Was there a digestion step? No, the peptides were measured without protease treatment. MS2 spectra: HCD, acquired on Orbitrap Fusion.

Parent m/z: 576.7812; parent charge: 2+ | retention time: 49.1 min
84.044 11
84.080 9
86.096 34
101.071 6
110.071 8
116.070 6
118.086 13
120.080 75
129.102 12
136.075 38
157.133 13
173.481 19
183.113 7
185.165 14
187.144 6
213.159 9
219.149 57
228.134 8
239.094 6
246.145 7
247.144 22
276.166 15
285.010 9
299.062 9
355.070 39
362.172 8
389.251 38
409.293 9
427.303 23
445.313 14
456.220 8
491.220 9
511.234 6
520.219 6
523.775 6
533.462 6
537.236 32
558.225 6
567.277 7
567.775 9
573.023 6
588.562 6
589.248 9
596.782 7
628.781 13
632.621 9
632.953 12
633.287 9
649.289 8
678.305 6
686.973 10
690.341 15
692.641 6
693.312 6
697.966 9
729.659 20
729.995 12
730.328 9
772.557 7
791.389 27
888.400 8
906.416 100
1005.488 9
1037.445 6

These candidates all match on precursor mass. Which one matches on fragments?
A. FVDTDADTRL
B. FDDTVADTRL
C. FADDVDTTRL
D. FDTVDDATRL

A, i.e. FVDTDADTRL.

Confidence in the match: very strong
Matched peaks:
m/z 86.096: imm(L/I)
m/z 120.080: imm(F)
m/z 219.149: a2
m/z 247.144: b2
m/z 362.172: b3
m/z 389.251: y3
m/z 511.234: b9^2
m/z 567.775: precursor-18^2
m/z 649.289: b6
m/z 690.341: y6
m/z 791.389: y7
m/z 888.400: y8-18
m/z 906.416: y8
m/z 1005.488: y9